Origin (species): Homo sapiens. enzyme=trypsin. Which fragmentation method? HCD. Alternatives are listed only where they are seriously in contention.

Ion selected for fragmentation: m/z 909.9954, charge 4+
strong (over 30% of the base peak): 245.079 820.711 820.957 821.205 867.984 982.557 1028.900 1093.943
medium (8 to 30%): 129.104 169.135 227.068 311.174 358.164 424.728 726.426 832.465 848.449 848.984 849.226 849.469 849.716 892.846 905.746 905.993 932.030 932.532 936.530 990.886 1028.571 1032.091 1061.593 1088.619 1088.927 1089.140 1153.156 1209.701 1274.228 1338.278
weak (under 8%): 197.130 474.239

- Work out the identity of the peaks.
  169.135 is int. PV-CO, 197.130 is int. PV, 227.068 is b2-H2O, 245.079 is b2, 311.174 is int. PVN, 358.164 is b3, 424.728 is y6^2, 474.239 is int. PVNY, 820.711 is y28^4, 820.957 is y28^4 M+1, 821.205 is y28^4 M+2, 832.465 is y14^2, 848.449 is y6, 867.984 is y15^2, 905.746 is parent-NH3^4, 905.993 is parent-NH3^4 M+1, 932.030 is y16^2, 932.532 is y16^2 M+1, 982.557 is y17^2, 1028.571 is y26^3, 1028.900 is y26^3 M+1, 1032.091 is y18^2, 1061.593 is y27^3, 1093.943 is y28^3, 1153.156 is y20^2, 1209.701 is y21^2, 1274.228 is y22^2, 1338.278 is y23^2

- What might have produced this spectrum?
  EDIPVNYMKELELVTKAGFRALLSAPWYLNR
Estimated probability: 99%